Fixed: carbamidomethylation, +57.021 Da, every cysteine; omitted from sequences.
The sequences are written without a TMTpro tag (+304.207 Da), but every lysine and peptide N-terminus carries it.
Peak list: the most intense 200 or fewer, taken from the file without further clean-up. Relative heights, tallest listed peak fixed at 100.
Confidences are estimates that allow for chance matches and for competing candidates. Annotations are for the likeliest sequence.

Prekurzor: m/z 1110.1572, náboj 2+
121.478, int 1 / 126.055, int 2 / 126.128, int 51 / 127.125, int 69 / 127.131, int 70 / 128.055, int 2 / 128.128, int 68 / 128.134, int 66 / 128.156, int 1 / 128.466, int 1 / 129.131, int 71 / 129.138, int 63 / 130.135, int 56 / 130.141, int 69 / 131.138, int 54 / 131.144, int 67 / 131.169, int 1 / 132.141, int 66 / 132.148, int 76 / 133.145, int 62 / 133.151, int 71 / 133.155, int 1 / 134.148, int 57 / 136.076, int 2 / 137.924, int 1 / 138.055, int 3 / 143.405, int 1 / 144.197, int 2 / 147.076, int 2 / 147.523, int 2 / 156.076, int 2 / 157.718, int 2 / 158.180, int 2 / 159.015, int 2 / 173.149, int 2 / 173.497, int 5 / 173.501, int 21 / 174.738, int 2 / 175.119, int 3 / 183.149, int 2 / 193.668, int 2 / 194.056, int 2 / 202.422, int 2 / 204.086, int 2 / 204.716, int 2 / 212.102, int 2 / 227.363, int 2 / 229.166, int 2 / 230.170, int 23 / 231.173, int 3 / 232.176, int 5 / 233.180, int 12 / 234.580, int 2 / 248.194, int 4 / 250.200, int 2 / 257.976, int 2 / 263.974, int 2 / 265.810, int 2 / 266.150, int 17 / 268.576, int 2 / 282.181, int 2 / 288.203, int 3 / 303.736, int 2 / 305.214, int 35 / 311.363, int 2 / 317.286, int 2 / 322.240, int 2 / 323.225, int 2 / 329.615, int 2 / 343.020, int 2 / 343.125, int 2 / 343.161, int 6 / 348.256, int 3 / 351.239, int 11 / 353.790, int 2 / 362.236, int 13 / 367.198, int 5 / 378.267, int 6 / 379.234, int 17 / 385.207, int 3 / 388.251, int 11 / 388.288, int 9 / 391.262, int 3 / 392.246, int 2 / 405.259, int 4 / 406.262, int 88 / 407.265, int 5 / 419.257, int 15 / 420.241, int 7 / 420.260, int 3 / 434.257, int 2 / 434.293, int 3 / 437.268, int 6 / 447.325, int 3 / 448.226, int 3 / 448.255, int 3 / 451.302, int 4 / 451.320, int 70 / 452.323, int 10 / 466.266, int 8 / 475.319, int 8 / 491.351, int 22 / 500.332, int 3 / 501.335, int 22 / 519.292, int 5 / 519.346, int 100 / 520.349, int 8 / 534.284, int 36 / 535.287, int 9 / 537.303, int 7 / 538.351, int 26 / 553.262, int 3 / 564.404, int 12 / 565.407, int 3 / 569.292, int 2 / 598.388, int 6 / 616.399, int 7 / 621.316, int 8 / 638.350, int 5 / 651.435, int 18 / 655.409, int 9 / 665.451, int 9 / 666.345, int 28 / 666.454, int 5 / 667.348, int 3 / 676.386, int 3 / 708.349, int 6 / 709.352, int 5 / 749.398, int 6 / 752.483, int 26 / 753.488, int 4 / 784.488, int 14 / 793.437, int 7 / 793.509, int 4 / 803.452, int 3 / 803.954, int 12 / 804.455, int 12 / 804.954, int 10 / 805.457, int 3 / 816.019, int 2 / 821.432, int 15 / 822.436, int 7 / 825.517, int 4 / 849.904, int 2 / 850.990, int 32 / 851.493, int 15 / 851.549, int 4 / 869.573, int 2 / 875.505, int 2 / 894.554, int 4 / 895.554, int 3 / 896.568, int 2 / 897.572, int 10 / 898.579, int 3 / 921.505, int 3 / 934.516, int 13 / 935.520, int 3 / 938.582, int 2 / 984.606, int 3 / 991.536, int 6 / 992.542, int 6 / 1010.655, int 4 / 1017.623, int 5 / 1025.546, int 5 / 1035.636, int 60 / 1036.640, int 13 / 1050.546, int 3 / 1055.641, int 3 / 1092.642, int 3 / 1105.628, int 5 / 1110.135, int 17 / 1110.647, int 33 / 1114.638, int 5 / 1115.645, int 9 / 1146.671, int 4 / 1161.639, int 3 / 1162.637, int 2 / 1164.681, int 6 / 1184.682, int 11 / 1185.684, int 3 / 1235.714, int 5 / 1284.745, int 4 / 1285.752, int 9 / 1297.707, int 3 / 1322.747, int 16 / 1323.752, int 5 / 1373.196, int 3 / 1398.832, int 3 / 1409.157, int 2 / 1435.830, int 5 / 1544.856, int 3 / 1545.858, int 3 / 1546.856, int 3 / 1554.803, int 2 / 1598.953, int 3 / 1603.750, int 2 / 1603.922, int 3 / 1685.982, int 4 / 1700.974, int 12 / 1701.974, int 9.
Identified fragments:
451.32 y1
538.35 y2
651.44 y3
752.48 y4
851.55 y5
938.58 y6
1035.64 y7
1164.68 y8
1235.71 y9
1322.75 y10
1435.83 y11
1603.92 y13
1700.97 y14
850.99 y14(2+)
406.26 b1
519.35 b2
616.40 b3
784.49 b5
897.57 b6
984.61 b7
1055.64 b8
1184.68 b9
434.29 y1-NH3
1017.62 y7-H2O
1146.67 y8-H2O
501.34 b2-H2O
598.39 b3-H2O
378.27 a1
491.35 a2
869.57 a6
266.15 internal PPA
282.18 internal PAI
379.23 internal LPPA
385.21 internal PSVT
466.27 internal PPAIS
537.30 internal PPAISA
569.29 internal PAISAE
305.21 whole tag
126.13 reporter ion
127.13 reporter ion
127.13 reporter ion
128.13 reporter ion
128.13 reporter ion
129.13 reporter ion
129.14 reporter ion
130.14 reporter ion
130.14 reporter ion
131.14 reporter ion
131.14 reporter ion
132.14 reporter ion
132.15 reporter ion
133.15 reporter ion
133.15 reporter ion
133.16 reporter ion
134.15 reporter ion
407.27 b1 13C
452.32 y1 13C
520.35 b2 13C
753.49 y4 13C
851.49 y14(2+) 13C
898.58 b6 13C
1036.64 y7 13C
1185.68 b9 13C
1323.75 y10 13C
1701.97 y14 13C
Sequence: TLPPAISAEPSVTLSK
Conf.: firm
Precursor mass error: -3.2 ppm | Share of listed intensity explained: 72% | Bonds covered: 14 of 15 | Source protein: Protein LYRIC (Mtdh, Q9Z1W6) | Residues: 510-525 | Taxon: Rattus norvegicus | Observed mass: 2218.300 Da | Order taken from the database: P4-A5

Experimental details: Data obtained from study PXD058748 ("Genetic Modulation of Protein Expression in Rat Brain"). The sample is from Rattus norvegicus. The sample: material: whole brain. The proteins underwent trypsin digestion. Instrument = Orbitrap Fusion; fragmentation = HCD.